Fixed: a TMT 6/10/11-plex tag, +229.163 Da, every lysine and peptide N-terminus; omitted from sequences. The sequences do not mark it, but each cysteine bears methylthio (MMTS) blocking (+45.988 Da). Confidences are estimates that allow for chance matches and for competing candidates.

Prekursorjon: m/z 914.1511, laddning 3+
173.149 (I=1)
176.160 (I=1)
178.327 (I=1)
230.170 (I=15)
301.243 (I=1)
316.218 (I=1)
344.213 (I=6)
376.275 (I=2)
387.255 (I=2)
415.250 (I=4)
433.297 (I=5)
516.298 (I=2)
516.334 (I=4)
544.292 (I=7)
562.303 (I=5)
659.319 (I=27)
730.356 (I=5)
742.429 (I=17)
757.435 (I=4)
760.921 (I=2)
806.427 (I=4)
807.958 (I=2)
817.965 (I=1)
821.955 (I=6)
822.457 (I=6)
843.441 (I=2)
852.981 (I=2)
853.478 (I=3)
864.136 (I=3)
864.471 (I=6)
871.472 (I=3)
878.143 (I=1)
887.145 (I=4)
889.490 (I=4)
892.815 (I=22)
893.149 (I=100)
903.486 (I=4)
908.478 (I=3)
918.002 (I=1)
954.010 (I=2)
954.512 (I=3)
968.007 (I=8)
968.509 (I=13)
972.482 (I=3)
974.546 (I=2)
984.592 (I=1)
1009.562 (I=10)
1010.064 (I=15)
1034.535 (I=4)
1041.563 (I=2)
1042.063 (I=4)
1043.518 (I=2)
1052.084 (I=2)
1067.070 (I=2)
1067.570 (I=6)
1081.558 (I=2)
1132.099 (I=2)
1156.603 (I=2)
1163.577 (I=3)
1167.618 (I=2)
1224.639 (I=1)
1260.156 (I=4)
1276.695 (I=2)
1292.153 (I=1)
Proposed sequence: NAES[Formyl]AIEALKEYEPEM[Oxidation]GK
Estimated confidence: 0.90
Calculated monoisotopic mass: 2739.4245 Da
Error: +2.5 ppm
Explained intensity: 56%
Cleavages seen: 15 of 17
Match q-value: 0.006
Source protein: Sarcoplasmic/endoplasmic reticulum calcium ATPase 3 (Atp2a3, Q64518)
Species: Mus musculus
Order not shown by the fragments: P14-M16
Assignments:
m/z 230.170: whole tag
m/z 316.218: a1
m/z 344.213: b1
m/z 376.275: y1
m/z 387.255: a2
m/z 415.250: b2
m/z 433.297: y2
m/z 516.298: a3
m/z 516.334: y3-CH4SO
m/z 544.292: b3
m/z 659.319: b4
m/z 730.356: b5
m/z 742.429: y5-CH4SO
m/z 757.435: b10++
m/z 806.427: y5
m/z 821.955: b11++
m/z 822.457: b11++ isotope
m/z 843.441: b6
m/z 871.472: y6-CH4SO
m/z 892.815: precursor-CH4SO+++
m/z 903.486: b12++
m/z 908.478: precursor-NH3+++
m/z 968.007: b13++
m/z 968.509: b13++ isotope
m/z 972.482: b7
m/z 1009.562: y14-CH4SO++
m/z 1010.064: y14-CH4SO++ isotope
m/z 1034.535: y7-CH4SO
m/z 1041.563: y14++
m/z 1042.063: y14++ isotope
m/z 1043.518: b8
m/z 1156.603: b9
m/z 1163.577: y8-CH4SO

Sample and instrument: The sample is from Mus musculus. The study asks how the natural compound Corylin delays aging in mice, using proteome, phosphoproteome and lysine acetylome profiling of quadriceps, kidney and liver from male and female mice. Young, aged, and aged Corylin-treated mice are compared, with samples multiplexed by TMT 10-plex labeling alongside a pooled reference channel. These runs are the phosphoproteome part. The sample: strain: C57BL/6J; material: quadriceps muscle; extract: TiO2 phosphopeptide enrichment (acetyl-lysine flow-through); sex: male; mixed groups: young, aged, aged + Corylin, pooled reference. Proteolysis: trypsin. Mass spectrometer used: Orbitrap Fusion Lumos.